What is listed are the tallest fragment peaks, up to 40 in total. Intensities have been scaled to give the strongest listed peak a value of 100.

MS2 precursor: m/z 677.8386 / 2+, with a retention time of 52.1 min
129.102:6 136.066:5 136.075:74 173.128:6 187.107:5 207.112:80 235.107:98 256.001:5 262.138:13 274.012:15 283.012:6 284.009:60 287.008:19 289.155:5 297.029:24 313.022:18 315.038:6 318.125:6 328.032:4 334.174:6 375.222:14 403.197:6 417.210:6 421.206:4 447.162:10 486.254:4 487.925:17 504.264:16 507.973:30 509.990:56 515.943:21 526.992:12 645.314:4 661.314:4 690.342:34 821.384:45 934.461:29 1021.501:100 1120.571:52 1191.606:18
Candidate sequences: {"YAVSIMWELDK": "99%"}
Modifications: none
Calculated monoisotopic mass: 1353.6639 Da
Mass error: -0.9 ppm
Organism: Homo sapiens
Precursor neutral mass: 1353.663 Da
Stretches of unproven order: D10-K11
Ions assigned:
129.102 6 y1-H2O
136.066 5 ?
136.075 74 immonium Y
173.128 6 ?
187.107 5 int(VS)
207.112 80 a2
235.107 98 b2
256.001 5 ?
262.138 13 y2
274.012 15 ?
283.012 6 ?
284.009 60 ?
287.008 19 ?
289.155 5 ?
297.029 24 ?
313.022 18 ?
315.038 6 ?
318.125 6 int(MW)
328.032 4 ?
334.174 6 b3
375.222 14 y3
403.197 6 b4-H2O
417.210 6 ?
421.206 4 b4
447.162 10 ?
486.254 4 y4-H2O
487.925 17 ?
504.264 16 y4
507.973 30 ?
509.990 56 ?
515.943 21 ?
526.992 12 ?
645.314 4 ?
661.314 4 ?
690.342 34 y5
821.384 45 y6
934.461 29 y7
1021.501 100 y8
1120.571 52 y9
1191.606 18 y10

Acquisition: Organism(s): Homo sapiens. enzyme=trypsin. The spectra were recorded with HCD fragmentation.